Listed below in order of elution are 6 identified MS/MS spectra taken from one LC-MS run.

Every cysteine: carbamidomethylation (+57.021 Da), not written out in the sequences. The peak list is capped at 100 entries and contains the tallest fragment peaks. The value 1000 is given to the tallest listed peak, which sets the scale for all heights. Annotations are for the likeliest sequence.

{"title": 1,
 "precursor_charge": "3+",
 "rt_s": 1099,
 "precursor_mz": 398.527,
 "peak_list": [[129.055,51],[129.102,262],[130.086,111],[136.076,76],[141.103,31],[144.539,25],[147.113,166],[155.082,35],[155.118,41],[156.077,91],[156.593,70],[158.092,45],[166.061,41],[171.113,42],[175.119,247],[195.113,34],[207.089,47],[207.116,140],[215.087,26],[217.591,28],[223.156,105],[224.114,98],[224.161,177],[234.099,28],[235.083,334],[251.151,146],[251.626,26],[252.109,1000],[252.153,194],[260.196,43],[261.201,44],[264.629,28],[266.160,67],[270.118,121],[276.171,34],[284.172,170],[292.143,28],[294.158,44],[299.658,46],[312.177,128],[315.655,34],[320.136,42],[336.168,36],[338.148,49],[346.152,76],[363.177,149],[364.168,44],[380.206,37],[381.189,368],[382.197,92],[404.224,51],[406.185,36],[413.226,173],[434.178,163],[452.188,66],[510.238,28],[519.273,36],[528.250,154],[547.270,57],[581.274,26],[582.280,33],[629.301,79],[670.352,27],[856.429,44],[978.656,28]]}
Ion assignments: y1 +R = 175.119, y2 +H = 312.177, y2++ = 156.593, y3 +T = 413.226, y3++ = 207.116, y4 +D = 528.250, y4++ = 264.629, y5 +T = 629.301, y7 +NL = 856.429, b3 +EAH = 338.148, b4 +N = 452.188, y1-NH3 = 158.092, y4-H2O = 510.238, y6-NH3++ = 363.177, b3-H2O = 320.136, b4-H2O = 434.178, b4-H2O++ = 217.591, b5-H2O = 547.270
Proposed peptide: EAHNLTDTHR
ID confidence: near certain
Next best: none in contention

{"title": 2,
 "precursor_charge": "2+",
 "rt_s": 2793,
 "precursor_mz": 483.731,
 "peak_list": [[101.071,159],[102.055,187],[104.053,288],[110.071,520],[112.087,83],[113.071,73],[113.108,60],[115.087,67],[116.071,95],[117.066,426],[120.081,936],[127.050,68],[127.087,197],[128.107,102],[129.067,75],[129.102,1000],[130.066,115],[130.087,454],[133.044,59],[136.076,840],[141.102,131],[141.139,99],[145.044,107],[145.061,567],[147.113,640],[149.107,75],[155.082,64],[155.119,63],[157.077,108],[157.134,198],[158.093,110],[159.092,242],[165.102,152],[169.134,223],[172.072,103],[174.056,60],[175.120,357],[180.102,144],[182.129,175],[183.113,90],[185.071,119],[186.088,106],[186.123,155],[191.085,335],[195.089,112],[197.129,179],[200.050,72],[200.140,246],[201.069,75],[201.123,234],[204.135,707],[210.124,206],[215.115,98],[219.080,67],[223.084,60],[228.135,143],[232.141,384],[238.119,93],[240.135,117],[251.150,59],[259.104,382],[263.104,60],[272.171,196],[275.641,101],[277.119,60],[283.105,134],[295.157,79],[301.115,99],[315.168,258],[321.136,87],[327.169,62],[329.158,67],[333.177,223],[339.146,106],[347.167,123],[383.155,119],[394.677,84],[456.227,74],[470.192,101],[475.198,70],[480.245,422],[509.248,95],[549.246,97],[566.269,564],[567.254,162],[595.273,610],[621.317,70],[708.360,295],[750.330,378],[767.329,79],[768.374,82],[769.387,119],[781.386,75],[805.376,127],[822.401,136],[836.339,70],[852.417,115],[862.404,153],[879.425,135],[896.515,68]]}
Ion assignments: y1 +K = 147.113, y2 +G = 204.135, y3 +E = 333.177, y4 +F = 480.245, y5 +D = 595.273, y6 +L = 708.360, y7 +N = 822.401, y8 +G = 879.425, b2 +SG = 145.061, b3 +N = 259.104, y1-H2O = 129.102, y1-NH3 = 130.087, y2-H2O = 186.123, y3-H2O = 315.168, y7-NH3 = 805.376, y8-NH3 = 862.404, b2-H2O = 127.050, b5-NH3 = 470.192, a2 = 117.066, imm(E) = 102.055, imm(F) = 120.081
Proposed peptide: SGNLDFEGK
ID confidence: near certain
Next best: none in contention

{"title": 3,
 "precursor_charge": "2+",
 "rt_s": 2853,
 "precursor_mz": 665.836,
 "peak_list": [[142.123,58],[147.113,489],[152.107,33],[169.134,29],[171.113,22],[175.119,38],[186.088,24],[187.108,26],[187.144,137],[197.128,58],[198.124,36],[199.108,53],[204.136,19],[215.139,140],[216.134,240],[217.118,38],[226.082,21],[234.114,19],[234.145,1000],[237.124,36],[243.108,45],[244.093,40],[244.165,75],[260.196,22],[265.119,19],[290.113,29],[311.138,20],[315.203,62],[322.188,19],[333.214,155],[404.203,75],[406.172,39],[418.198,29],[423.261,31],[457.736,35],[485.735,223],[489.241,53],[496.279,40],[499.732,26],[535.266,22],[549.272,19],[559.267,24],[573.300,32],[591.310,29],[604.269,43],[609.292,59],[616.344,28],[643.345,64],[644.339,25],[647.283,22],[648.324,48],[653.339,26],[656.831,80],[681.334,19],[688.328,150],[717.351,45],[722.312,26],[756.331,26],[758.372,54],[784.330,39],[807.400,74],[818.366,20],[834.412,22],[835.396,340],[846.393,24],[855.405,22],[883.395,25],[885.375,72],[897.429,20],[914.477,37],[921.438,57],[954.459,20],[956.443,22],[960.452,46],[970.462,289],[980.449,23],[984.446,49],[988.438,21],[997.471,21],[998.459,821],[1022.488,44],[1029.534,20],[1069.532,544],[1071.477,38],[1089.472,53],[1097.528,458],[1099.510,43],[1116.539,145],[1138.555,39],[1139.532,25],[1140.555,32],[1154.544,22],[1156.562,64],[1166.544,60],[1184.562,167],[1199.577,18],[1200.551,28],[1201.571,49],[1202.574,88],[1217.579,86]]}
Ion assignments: y1 +K = 147.113, y2 +S = 234.145, y3 +V = 333.214, y4 +Y = 496.279, y5 +F = 643.345, y6 +D = 758.372, y7 +R = 914.477, y7++ = 457.736, y9 +SD = 1116.539, y10 +T = 1217.579, y10++ = 609.292, b2 +LT = 215.139, b5 +SDR = 573.300, b6 +D = 688.328, b7 +F = 835.396, b7++ = 418.198, b8 +Y = 998.459, b8++ = 499.732, b9 +V = 1097.528, b9++ = 549.272, b10 +S = 1184.562, y2-H2O = 216.134, y2-NH3 = 217.118, y3-H2O = 315.203, y9-NH3 = 1099.510, y10-H2O = 1199.577, y10-NH3 = 1200.551, b2-H2O = 197.128, b7-NH3 = 818.366, b8-H2O = 980.449, b10-H2O = 1166.544, a2 = 187.144, a7 = 807.400, a8 = 970.462, a9 = 1069.532, a10 = 1156.562, parent-H2O++ = 656.831, internal VS = 187.108, internal FY = 311.138
Proposed peptide: LTSDRDFYVSK
ID confidence: near certain
Next best: none in contention

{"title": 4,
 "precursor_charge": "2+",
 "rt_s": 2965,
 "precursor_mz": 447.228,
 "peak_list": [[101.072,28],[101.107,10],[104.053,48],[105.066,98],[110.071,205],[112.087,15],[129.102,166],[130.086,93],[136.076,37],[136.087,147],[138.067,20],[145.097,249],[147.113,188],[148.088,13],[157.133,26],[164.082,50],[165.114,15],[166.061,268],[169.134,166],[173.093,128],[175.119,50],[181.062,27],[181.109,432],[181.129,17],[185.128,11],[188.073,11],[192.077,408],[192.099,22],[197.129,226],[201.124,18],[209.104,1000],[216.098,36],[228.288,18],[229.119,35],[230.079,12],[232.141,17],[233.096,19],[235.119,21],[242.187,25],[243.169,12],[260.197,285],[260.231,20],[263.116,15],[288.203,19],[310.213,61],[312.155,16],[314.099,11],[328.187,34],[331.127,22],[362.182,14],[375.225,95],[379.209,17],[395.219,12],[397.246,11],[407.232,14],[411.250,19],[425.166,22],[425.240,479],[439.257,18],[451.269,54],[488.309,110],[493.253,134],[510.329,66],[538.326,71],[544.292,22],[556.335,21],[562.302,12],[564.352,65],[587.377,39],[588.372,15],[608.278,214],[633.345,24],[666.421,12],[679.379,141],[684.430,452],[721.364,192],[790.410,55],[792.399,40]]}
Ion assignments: y1 +R = 175.119, y2 +G = 232.141, y3 +F = 379.209, y4 +N = 493.253, y5 +D = 608.278, y6 +I = 721.364, y7 +A = 792.399, b2 +TA = 173.093, y3-NH3 = 362.182, a2 = 145.097, imm(R-NH3) = 112.087
Proposed peptide: TAIDNFGR
ID confidence: very likely
Next best: none in contention
Further peaks fit a co-eluting peptide: AHPVLDLK (2+, m/z 446.77): y1 = 147.113, b2 = 209.104, y2 = 260.197, y3 = 375.225, y4 = 488.309, y5 = 587.377, y6 = 684.430

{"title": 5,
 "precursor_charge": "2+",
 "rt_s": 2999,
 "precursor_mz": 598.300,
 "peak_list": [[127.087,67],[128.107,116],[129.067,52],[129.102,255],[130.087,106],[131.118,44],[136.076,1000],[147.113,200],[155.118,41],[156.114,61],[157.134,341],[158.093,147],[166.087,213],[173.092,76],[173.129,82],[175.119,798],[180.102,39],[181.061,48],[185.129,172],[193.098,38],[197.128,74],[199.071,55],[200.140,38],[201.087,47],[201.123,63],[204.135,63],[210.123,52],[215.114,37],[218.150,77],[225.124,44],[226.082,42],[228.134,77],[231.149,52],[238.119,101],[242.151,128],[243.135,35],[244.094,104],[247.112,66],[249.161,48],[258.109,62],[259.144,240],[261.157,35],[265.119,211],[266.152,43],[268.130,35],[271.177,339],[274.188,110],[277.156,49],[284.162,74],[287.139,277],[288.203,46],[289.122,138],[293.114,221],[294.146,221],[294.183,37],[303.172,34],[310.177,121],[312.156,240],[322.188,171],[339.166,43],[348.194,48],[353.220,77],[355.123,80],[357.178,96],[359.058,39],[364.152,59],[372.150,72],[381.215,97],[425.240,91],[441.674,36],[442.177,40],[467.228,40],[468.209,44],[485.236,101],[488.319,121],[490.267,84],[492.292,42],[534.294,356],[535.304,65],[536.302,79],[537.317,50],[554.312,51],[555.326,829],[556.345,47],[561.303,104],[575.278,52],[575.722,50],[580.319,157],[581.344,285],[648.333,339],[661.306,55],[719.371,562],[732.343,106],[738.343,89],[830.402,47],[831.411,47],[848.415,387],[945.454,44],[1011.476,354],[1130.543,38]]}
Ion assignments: y1 +R = 175.119, y2 +V = 274.188, y4 +SE = 490.267, y5 +A = 561.303, y6 +S = 648.333, y7 +A = 719.371, y8 +E = 848.415, y9 +Y = 1011.476, b2 +AL = 185.129, b3 +Y = 348.194, y1-NH3 = 158.093, y8-H2O = 830.402, a2 = 157.134, internal YEA = 364.152, imm(Y) = 136.076, y8-H2O isotope = 831.411
Proposed peptide: ALYEASASEVR
ID confidence: near certain
Next best: none in contention

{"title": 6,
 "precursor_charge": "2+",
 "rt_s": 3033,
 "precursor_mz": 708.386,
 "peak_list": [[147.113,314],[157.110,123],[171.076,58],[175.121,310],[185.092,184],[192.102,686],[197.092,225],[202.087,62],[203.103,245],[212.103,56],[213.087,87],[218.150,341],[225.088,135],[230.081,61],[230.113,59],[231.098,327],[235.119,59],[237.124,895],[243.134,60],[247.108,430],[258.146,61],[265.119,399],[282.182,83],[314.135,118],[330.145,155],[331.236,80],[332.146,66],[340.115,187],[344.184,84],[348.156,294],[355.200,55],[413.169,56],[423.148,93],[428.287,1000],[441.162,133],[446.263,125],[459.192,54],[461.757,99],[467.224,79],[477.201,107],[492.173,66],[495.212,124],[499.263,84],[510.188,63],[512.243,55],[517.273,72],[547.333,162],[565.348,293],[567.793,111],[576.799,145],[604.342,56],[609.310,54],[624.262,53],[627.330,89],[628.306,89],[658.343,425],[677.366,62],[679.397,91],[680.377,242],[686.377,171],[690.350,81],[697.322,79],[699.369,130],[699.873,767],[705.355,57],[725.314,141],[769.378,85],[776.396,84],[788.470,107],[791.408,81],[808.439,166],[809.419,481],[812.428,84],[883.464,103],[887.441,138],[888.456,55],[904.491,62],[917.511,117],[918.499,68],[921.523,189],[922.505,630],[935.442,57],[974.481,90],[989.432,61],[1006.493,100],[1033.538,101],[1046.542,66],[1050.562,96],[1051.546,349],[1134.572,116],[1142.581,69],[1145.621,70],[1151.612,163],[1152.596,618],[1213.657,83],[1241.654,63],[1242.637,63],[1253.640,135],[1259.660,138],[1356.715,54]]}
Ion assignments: y1 +R = 175.121, y6 = 604.342, y8 +AI = 788.470, y9 +E = 917.511, y10 +E = 1046.542, y11 +V = 1145.621, y12 +N = 1259.660, b4 = 499.263, b5 +E = 628.306, b7 +AI = 812.428, b8 +A = 883.464, b11 +TGT = 1142.581, b12 +V = 1241.654, y1-H2O = 157.110, y12-NH3 = 1242.637, a12 = 1213.657, parent-NH3++ = 699.873
Proposed peptide: RNVEEAIATGTVR
ID confidence: very likely
Next best: none in contention
Further peaks fit a co-eluting peptide: YTTELENHPLAK (2+, m/z 708.36): y1 = 147.113, y2 = 218.150, b2 = 265.119, y3 = 331.236, y4 = 428.287, b4 = 495.212, y5 = 565.348, y8 = 921.523, y9 = 1050.562, y10 = 1151.612

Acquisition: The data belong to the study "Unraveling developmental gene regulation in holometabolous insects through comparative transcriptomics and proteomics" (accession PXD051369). The sample was taken from Bombyx mori. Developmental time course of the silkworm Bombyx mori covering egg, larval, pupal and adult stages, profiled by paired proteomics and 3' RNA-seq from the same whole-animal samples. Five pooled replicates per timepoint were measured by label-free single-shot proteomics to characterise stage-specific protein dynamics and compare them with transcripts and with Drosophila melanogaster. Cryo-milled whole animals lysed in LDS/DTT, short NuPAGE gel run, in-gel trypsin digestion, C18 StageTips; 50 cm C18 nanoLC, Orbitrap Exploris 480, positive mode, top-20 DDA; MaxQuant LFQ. The sample: material: whole animal; time: egg, freshly laid (white); stage: egg. Digestion protease: trypsin. Acquisition: HCD on Orbitrap Exploris 480.